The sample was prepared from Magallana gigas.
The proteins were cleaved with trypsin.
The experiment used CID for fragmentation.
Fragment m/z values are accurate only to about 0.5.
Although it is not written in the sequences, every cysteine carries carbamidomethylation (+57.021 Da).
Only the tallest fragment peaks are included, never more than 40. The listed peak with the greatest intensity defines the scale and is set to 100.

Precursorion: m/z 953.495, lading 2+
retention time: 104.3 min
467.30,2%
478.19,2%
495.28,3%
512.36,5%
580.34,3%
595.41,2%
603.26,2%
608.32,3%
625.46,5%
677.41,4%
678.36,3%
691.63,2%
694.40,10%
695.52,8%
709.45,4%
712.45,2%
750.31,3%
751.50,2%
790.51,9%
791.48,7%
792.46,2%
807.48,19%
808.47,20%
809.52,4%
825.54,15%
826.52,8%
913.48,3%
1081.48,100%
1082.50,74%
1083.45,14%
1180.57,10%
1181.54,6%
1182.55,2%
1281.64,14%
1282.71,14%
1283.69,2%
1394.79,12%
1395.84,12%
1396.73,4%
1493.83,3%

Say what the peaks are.
603.26 → y5+
750.31 → y6+ +F
913.48 → y7+ +Y
1081.48 → y9+ +PA
1180.57 → y10+ +V
1281.64 → y11+ +T
1394.79 → y12+ +I
1493.83 → y13+ +V
512.36 → b5+
625.46 → b6+ +I
825.54 → b8+ +TV
495.28 → b5-NH3+
608.32 → b6-NH3+
709.45 → b7-NH3+
807.48 → b8-H2O+
808.47 → b8-NH3+
809.52 → b8-NH3+ 13C
826.52 → b8+ 13C
1082.50 → y9+ 13C
1181.54 → y10+ 13C
1282.71 → y11+ 13C
1395.84 → y12+ 13C

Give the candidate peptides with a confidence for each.
INNAVITVPAYFNDAQR (confidence 99%)

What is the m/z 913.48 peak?
The peak at m/z 913.48 is the ion y7+, which here means the last 7 residues (YFNDAQR), charge 1+.

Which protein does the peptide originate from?
Endoplasmic reticulum chaperone BIP (GRP78, Q75W49), residues 170 to 186 (not unique: other genes encoding it, 1).